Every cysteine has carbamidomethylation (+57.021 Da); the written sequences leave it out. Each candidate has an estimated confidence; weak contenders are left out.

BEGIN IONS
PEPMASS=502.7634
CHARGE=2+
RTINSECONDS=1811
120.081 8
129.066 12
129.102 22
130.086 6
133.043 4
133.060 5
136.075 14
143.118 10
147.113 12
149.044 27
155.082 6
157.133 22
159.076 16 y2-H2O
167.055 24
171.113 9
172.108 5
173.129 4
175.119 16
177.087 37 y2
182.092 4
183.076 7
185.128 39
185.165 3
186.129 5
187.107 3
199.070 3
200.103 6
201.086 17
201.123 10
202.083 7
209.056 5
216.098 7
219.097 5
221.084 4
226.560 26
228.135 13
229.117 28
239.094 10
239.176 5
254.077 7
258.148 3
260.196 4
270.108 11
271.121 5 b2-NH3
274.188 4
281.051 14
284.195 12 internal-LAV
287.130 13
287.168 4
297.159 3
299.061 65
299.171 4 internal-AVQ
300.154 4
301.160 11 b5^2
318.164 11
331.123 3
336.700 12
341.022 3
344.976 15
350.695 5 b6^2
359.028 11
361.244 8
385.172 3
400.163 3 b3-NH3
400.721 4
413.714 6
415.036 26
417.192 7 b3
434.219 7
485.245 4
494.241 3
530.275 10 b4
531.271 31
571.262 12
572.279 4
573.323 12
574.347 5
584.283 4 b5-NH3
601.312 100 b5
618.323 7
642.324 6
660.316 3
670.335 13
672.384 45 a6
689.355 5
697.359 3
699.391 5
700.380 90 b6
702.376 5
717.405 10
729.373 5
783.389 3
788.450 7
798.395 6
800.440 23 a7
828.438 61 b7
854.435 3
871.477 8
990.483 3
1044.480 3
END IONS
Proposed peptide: MRELAVQAS (confidence 0.95)
Mods: none; Precursor mass error: +0.2 ppm; Intensity explained: 35%; Precursor neutral mass: 1003.512 Da

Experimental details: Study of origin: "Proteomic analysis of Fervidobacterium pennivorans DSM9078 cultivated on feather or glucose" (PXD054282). The sample material stems from Fervidobacterium pennivorans DSM 9078. Proteins were extracted by bead-beating, briefly run into SDS-PAGE as a single band, alkylated and digested with trypsin. Peptides were analysed on an Orbitrap Exploris 480 in data-dependent mode and quantified by spectral counting. The sample: strain: DSM 9078; genome: CP003260. Proteolytic enzyme: trypsin. Acquisition instrument: Orbitrap Exploris 480.